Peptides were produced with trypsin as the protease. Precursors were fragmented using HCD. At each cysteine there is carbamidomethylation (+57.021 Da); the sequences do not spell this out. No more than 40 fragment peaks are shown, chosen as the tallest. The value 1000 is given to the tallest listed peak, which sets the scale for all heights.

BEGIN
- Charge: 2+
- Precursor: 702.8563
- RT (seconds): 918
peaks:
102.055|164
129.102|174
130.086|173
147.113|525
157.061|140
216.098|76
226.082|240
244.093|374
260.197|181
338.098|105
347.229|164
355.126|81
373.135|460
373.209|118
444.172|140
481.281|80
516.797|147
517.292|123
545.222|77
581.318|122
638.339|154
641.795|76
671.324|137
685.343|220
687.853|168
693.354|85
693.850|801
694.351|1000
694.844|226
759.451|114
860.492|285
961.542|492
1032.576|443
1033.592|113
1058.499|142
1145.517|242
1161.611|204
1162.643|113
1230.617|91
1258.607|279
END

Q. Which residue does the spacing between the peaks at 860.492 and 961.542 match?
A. The difference is 101.050, which corresponds to threonine (T), residue mass 101.048.

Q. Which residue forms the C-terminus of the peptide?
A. K, lysine.

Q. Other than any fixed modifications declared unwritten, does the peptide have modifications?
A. Yes, it is modified: acetylation on the N-terminus.

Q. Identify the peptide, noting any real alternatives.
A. [Acetyl]-SNEATTGRQASLK (near certain)

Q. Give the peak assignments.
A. 694.35 -> precursor-NH3²⁺ | 693.85 -> precursor-H2O²⁺ | 147.11 -> y1 | 961.54 -> y9 | 373.14 -> b3 | 1032.58 -> y10 | 244.09 -> b2 | 860.49 -> y8 | 1258.61 -> b12 | 1145.52 -> b11 | 226.08 -> b2-H2O | 1161.61 -> y11 | 260.20 -> y2 | 129.10 -> y1-H2O | 130.09 -> y1-NH3 | 102.06 -> a1 | 347.23 -> y3 | 638.34 -> y12²⁺ | 516.80 -> y10²⁺ | 1058.50 -> b10 | 444.17 -> b4 | 581.32 -> y11²⁺ | 759.45 -> y7 | 355.13 -> b3-H2O | 481.28 -> y9²⁺ | 545.22 -> b5 | 216.10 -> a2

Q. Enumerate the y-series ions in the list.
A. y1, y2, y3, y7, y8, y9, y10, y11 and y12.

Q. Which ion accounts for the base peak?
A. The signal at m/z 694.351 is annotated precursor-NH3²⁺: the whole peptide after loss of ammonia.